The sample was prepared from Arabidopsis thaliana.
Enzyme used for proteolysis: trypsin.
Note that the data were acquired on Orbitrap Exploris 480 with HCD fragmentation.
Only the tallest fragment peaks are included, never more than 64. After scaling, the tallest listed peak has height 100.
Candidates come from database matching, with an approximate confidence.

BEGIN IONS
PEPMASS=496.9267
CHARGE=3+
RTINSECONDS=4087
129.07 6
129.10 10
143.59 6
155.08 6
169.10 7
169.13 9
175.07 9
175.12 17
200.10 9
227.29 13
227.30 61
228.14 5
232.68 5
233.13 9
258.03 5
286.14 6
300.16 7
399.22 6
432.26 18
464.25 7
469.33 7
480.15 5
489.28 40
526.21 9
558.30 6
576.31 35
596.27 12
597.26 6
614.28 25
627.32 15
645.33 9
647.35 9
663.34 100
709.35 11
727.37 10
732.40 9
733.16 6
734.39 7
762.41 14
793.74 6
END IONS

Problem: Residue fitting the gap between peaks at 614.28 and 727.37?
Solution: The distance between the peaks is 113.09, which fits the residue mass of leucine or isoleucine (L/I), 113.08.

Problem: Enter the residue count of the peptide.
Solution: Residues: 15.

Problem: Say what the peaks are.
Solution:
int(SS) 175.07
y(1) 175.12
b(2) 200.10
int(VDA) 286.14
int(AEV) 300.16
int(VDAL) 399.22
y(4) 432.26
y(5) 489.28
b(5)-NH3 526.21
y(6)-H2O 558.30
y(6) 576.31
b(6)-H2O 596.27
b(6) 614.28
y(7) 663.34
b(7)-H2O 709.35
b(7) 727.37
y(8) 762.41

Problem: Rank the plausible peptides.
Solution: QAEVDALVSSGGSIR
Match confidence: 99%

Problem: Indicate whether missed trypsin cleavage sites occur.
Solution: Missed sites: 0.

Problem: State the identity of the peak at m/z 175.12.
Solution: m/z: 175.12 | Ion: y(1) | Description: the last residue (R), charge 1+

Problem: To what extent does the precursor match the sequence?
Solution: Error +0.2 ppm vs. calculated m/z 496.9266.

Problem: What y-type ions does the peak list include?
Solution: y1, y4, y5, y6, y7 and y8.